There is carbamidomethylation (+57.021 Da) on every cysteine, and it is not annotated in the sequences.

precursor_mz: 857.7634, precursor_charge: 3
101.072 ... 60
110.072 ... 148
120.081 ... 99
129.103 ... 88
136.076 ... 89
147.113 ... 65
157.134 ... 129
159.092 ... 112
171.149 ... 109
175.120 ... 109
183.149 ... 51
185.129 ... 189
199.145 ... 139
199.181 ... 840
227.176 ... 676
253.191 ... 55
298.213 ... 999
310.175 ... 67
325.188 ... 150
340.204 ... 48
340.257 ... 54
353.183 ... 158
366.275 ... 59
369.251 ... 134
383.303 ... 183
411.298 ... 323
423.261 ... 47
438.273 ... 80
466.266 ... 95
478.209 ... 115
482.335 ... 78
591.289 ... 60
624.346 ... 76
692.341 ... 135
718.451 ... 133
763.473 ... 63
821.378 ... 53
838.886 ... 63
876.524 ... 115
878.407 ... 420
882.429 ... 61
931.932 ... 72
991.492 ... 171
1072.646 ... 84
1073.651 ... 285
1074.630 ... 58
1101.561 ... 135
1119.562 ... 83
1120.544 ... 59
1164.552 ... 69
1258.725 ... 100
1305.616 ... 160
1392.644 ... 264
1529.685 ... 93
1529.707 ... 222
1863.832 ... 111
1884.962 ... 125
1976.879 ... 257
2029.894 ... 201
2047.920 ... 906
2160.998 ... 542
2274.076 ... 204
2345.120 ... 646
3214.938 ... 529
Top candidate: LIALLANGEFHSGEQLGETLGMS(fo)R [probable]
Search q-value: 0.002
Protein match: Bifunctional ligase/repressor BirA (birA, P06709)
Protein's organism: Escherichia coli
Precursor neutral mass: 2570.268 Da
Residues whose order the peaks leave open: G8-E9, G13-E14, G21-S23
Fragment ions: 101.072 -> imm(Q), 110.072 -> imm(H), 120.081 -> imm(F), 157.134 -> IA-CO internal, 175.120 -> y1, 185.129 -> IA internal, 199.181 -> a2, 227.176 -> b2, 298.213 -> b3, 369.251 -> ALLA internal, 383.303 -> a4, 411.298 -> b4, 478.209 -> y4, 591.289 -> y5, 692.341 -> y6, 821.378 -> y7, 838.886 -> y15²⁺, 878.407 -> y8, 931.932 -> y17²⁺, 991.492 -> y9, 1119.562 -> y10, 1164.552 -> y22-NH3²⁺, 1305.616 -> y12, 1392.644 -> y13, 1529.707 -> y14, 1976.879 -> y18, 2029.894 -> y19-H2O, 2047.920 -> y19, 2160.998 -> y20, 2274.076 -> y21, 2345.120 -> y22

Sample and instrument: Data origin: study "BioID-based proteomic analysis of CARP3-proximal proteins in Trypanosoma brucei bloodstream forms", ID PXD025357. organism=Trypanosoma brucei. Conditions of this sample: material: cells; time: bloodstream form. Cleavage enzyme: trypsin. Analysis was carried out on Q Exactive. Fragments with a clear isotope pattern were recalculated as singly charged ions.